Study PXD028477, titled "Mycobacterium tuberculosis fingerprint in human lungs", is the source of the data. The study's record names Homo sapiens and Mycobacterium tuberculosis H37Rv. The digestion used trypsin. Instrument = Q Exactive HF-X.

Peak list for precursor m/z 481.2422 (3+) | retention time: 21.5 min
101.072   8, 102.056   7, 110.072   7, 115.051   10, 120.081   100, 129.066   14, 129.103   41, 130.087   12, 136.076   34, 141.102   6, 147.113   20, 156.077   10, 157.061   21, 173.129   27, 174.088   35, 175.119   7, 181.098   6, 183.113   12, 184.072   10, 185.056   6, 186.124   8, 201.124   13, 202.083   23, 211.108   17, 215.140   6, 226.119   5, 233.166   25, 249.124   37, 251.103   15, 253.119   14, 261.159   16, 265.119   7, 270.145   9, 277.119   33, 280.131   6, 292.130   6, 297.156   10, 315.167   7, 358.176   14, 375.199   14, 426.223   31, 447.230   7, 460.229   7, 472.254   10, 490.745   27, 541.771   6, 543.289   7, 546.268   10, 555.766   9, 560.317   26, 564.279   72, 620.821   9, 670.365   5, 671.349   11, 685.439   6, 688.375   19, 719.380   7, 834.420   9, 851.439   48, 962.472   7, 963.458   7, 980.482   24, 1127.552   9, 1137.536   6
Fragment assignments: 120.081 (immonium F) | 564.279 (y8++) | 851.439 (y6+) | 129.103 (y1-H2O+) | 249.124 (int. FE-CO) | 174.088 (a2+) | 136.076 (immonium Y) | 277.119 (int. FE) | 426.223 (y6++) | 173.129 (int. SL-CO) | 490.745 (y7++) | 560.317 (y4+) | 980.482 (y7+) | 202.083 (b2+) | 147.113 (y1+) | 688.375 (y5+) | 261.159 (y2+) | 375.199 (y3+) | 358.176 (y3-NH3+) | 201.124 (int. SL) | 183.113 (int. SL-H2O) | 130.087 (y1-NH3+) | 671.349 (y5-NH3+) | 184.072 (b2-H2O+) | 297.156 (b3-H2O+) | 620.821 (y9++) | 834.420 (y6-NH3+) | 1127.552 (y8+) | 555.766 (y8-NH3++) | 101.072 (immonium Q) | 315.167 (b3+) | 543.289 (y4-NH3+) | 102.056 (immonium E) | 963.458 (y7-NH3+) | 962.472 (y7-H2O+) | 185.056 (b2-NH3+) | 292.130 (int. YQ)
Sequence: NSLFEYQK(+57.02)NNK
Estimated confidence: strong, 90%
Modified residues: carbamidomethylation on K8 | Chemical formula: C63H96N18O21 | Precursor error: +3.5 ppm | Matched intensity: 76% | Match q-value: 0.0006 | Protein: Fibrinogen alpha chain (FGA, P02671) | Protein positions: 90-100